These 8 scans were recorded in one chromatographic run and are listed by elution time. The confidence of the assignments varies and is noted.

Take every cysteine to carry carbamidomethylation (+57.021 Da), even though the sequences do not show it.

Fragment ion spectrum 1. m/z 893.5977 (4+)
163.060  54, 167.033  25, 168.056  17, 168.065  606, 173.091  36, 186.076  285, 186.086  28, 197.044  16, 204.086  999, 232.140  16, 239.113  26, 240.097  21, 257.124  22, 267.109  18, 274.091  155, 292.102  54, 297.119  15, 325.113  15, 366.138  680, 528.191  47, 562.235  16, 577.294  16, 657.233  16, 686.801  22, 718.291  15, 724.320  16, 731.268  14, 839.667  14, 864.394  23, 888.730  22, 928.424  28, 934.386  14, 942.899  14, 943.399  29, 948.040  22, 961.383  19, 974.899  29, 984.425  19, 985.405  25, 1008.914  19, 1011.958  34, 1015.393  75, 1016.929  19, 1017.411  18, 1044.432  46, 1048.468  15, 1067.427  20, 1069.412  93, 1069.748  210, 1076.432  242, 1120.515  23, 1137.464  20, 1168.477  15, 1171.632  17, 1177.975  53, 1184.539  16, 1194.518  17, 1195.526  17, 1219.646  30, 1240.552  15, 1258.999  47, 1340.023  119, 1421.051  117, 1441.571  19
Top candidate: HEEGHM(+15.99)LNCTCFGQGR with an N-glycan of about 1623 Da, composition not settled, probability 0.90
Neutral mass: 3570.362 Da
Peak annotations: 204.086 is oxonium HexNAc, 366.138 is oxonium HexHexNAc, 168.065 is oxonium HexNAc-2H2O, 186.076 is oxonium HexNAc-H2O, 1076.432 is Y1++, 1340.023 is Y4++, 1421.051 is Y5++, 1177.975 is Y2++, 528.191 is oxonium Hex2HexNAc, 1258.999 is Y3++, 974.899 is Y0++, 186.086 is int(GQ), 239.113 is a2, 985.405 is y8, 267.109 is b2, 1195.526 is y10-H2O 13C, 1194.518 is y10-H2O, 232.140 is y2, 724.320 is y6, 839.667 is Y3+++

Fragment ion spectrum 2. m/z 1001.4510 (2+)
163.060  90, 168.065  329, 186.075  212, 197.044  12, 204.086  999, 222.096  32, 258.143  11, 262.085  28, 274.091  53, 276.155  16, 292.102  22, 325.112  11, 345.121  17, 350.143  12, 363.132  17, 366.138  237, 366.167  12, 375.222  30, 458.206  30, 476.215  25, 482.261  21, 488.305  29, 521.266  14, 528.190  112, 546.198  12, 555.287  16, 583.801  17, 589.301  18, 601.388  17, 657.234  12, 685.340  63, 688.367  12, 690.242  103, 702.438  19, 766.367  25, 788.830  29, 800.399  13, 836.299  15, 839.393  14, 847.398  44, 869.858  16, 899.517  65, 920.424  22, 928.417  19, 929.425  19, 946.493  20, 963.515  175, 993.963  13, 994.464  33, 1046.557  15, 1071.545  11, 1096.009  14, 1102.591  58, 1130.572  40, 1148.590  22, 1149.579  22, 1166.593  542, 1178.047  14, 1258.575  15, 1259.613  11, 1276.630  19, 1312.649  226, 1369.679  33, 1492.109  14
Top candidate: NM(+15.99)TLLVEK with an N-glycan of about 1038 Da, composition not settled, probability 0.90
Neutral mass: 2000.887 Da
Peak annotations: 204.086 is oxonium HexNAc, 1166.593 is Y1, 168.065 is oxonium HexNAc-2H2O, 366.138 is oxonium HexHexNAc, 1312.649 is Y1+Fuc, 186.075 is oxonium HexNAc-H2O, 963.515 is Y0, 528.190 is oxonium Hex2HexNAc, 685.340 is Y2++, 847.398 is Y4++, 1369.679 is Y2, 458.206 is b4-H2O, 375.222 is y3, 488.305 is y4, 262.085 is b2, 476.215 is b4, 766.367 is Y3++, 482.261 is Y0++, 928.417 is Y5++, 702.438 is y6, 589.301 is b5, 601.388 is y5, 583.801 is Y1++, 363.132 is b3, 345.121 is b3-H2O, 276.155 is y2, 688.367 is b6, 258.143 is y2-H2O

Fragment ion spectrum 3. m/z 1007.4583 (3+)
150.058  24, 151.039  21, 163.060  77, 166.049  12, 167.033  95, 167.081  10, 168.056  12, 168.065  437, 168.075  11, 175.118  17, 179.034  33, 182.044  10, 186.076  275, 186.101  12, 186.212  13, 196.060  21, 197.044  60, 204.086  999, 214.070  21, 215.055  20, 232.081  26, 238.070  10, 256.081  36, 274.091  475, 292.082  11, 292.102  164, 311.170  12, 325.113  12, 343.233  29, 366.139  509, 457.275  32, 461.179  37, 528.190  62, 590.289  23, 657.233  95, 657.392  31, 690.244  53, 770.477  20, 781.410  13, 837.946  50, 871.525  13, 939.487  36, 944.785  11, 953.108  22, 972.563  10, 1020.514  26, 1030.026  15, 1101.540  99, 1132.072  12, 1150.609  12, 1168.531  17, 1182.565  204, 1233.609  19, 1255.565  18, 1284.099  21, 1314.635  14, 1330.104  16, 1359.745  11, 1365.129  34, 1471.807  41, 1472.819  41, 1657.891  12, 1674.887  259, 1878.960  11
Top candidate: LSQGN(+1548.54)TTLSINPVK, probability 0.90
Calculated mass: 3019.3490 Da
Mass error: +1.3 ppm
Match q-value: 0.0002
Neutral mass: 3019.353 Da
Peak annotations: 204.086 is oxonium HexNAc, 366.139 is oxonium HexHexNAc, 274.091 is oxonium NeuAc-H2O, 168.065 is oxonium HexNAc-2H2O, 186.076 is oxonium HexNAc-H2O, 1674.887 is Y1, 1182.565 is Y5++, 292.102 is oxonium NeuAc, 1101.540 is Y4++, 657.233 is oxonium HexHexNAcNeuAc, 528.190 is oxonium Hex2HexNAc, 837.946 is Y1++, 1472.819 is Y0 13C, 1471.807 is Y0, 939.487 is Y2++, 457.275 is y4, 657.392 is y6, 343.233 is y3, 1020.514 is Y3++, 770.477 is y7, 871.525 is y8, 311.170 is b3-H2O, 972.563 is y9

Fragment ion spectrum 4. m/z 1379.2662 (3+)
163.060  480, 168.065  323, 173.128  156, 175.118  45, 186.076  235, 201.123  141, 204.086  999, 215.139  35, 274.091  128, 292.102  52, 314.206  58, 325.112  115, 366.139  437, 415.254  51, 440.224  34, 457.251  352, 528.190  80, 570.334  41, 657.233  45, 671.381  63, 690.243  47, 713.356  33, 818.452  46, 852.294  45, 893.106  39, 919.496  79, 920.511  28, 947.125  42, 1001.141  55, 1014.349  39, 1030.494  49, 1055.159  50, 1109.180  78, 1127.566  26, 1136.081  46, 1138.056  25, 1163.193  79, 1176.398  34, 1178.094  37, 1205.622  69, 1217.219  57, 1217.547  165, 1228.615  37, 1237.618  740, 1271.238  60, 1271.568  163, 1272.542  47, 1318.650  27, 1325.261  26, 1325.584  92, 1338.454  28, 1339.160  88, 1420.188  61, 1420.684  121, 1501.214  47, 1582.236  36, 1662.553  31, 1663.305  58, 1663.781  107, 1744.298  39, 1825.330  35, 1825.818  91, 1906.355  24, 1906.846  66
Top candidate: TVLTPATNHM(+15.99)GNVTFTIPANR plus an N-glycan near 1865 Da; its composition is open, probability 0.90
Neutral mass: 4134.777 Da
Peak annotations: 204.086 is oxonium HexNAc, 1237.618 is Y1++, 366.139 is oxonium HexHexNAc, 457.251 is y4, 168.065 is oxonium HexNAc-2H2O, 186.076 is oxonium HexNAc-H2O, 173.128 is a2, 201.123 is b2, 1420.684 is Y3++ 13C, 1339.160 is Y2++, 528.190 is oxonium Hex2HexNAc, 919.496 is y8, 671.381 is y6, 1420.188 is Y3++, 314.206 is b3, 1001.141 is Y4+++, 415.254 is b4, 1055.159 is Y5+++, 1501.214 is Y4++, 818.452 is y7, 1136.081 is Y0++, 175.118 is y1, 947.125 is Y3+++, 570.334 is y5, 893.106 is Y2+++, 1582.236 is Y5++, 215.139 is int(LT), 440.224 is y4-NH3, 1318.650 is y12-H2O

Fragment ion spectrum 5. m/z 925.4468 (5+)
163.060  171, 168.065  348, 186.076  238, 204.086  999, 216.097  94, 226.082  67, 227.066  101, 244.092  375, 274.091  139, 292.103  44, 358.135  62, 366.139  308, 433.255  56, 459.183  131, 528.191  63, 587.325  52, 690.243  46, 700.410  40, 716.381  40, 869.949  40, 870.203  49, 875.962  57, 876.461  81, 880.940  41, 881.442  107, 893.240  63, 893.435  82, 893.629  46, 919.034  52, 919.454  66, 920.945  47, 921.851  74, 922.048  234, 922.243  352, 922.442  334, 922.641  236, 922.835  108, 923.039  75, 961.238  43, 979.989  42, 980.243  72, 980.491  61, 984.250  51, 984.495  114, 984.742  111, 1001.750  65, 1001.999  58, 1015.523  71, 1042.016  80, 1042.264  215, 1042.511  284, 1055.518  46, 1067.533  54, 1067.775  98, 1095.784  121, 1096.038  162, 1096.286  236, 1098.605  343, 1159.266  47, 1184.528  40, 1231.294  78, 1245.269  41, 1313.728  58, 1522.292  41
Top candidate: unidentified
Neutral mass: 4622.198 Da

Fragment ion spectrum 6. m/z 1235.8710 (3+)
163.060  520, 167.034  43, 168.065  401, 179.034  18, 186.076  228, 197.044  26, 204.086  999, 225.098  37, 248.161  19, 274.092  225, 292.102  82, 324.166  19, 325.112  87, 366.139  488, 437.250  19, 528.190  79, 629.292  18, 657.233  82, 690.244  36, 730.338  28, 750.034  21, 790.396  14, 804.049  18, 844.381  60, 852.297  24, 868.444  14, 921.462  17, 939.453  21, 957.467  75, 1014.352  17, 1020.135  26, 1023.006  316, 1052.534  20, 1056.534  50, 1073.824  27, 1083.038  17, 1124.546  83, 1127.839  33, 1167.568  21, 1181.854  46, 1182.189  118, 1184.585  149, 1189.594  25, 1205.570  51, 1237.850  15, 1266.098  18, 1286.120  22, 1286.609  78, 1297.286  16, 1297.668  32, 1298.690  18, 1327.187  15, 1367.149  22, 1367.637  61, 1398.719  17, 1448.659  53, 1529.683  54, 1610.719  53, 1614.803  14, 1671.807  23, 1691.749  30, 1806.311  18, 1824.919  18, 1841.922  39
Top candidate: HSVLWNAMIHPLCNMTLK carrying about 1541 Da of N-glycan of unsettled composition, probability 0.90
Neutral mass: 3704.591 Da
Peak annotations: 204.086 is oxonium HexNAc, 366.139 is oxonium HexHexNAc, 168.065 is oxonium HexNAc-2H2O, 186.076 is oxonium HexNAc-H2O, 1184.585 is Y1++, 528.190 is oxonium Hex2HexNAc, 1841.922 is y15, 225.098 is b2, 1189.594 is b10, 1367.149 is Y3++, 1286.120 is Y2++, 939.453 is b8, 1052.534 is b9, 437.250 is b4, 324.166 is b3, 1083.038 is Y0++, 921.462 is y15++, 790.396 is b7-H2O

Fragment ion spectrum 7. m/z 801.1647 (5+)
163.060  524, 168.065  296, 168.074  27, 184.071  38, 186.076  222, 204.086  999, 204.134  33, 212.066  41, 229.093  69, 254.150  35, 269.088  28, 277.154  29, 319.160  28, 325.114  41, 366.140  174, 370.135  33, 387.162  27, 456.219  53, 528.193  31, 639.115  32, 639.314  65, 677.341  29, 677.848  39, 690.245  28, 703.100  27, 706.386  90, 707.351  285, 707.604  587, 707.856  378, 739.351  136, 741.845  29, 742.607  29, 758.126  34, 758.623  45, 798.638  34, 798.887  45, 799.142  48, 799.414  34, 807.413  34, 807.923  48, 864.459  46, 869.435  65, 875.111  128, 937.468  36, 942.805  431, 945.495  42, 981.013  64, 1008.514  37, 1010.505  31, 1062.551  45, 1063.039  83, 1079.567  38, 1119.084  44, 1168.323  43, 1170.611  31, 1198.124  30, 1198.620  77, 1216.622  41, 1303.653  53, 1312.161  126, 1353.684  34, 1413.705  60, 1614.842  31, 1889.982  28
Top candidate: NN(+1378.48)GTLYAYIFLHHAGVLPWHDGK, probability 0.90
Calculated mass: 4000.7889 Da
Mass error: -0.4 ppm
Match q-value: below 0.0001
Neutral mass: 4000.787 Da
Peak annotations: 204.086 is oxonium HexNAc, 707.604 is Y1++++ 13C, 942.805 is Y1+++, 707.856 is Y1++++ 13C2, 168.065 is oxonium HexNAc-2H2O, 707.351 is Y1++++, 186.076 is oxonium HexNAc-H2O, 366.140 is oxonium HexHexNAc, 739.351 is y6, 875.111 is Y0+++, 1312.161 is Y0++, 1198.620 is y11-H2O, 229.093 is b2, 639.314 is Y3^5 13C, 981.013 is y17++, 1413.705 is Y1++, 456.219 is y4, 799.142 is Y3++++ 13C2, 798.887 is Y3++++ 13C, 1062.551 is y18++, 1119.084 is y19++, 945.495 is y16++, 212.066 is b2-NH3, 1216.622 is y11, 677.848 is y12++ 13C, 1079.567 is y10, 1008.514 is y9, 758.126 is Y2++++, 807.413 is y14++, 1353.684 is y12, 798.638 is Y3++++, 204.134 is y2, 370.135 is b4-NH3, 639.115 is Y3^5, 528.193 is oxonium Hex2HexNAc, 1010.505 is b9, 1198.124 is y21++, 277.154 is int(LY), 677.341 is y12++, 1889.982 is y16, 269.088 is b3-NH3, 319.160 is y3, 387.162 is b4

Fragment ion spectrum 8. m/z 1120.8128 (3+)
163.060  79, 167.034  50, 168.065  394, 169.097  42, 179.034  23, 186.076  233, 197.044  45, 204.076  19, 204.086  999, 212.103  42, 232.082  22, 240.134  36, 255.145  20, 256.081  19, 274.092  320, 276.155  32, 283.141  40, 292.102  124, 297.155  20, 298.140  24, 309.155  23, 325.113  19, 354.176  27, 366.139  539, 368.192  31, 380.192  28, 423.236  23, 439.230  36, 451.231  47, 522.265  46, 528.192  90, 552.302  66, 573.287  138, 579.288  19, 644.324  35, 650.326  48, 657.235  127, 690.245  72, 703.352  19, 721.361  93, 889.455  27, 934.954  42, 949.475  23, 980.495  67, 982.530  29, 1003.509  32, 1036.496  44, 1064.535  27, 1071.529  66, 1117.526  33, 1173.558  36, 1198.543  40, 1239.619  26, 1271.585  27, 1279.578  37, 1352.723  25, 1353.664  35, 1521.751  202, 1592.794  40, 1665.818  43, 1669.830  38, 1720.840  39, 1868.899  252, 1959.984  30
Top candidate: unidentified
Neutral mass: 3359.417 Da

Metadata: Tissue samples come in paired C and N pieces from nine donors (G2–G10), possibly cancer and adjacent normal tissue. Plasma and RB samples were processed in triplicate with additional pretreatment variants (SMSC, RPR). The protease here was trypsin. Ion dissociation was performed by HCD.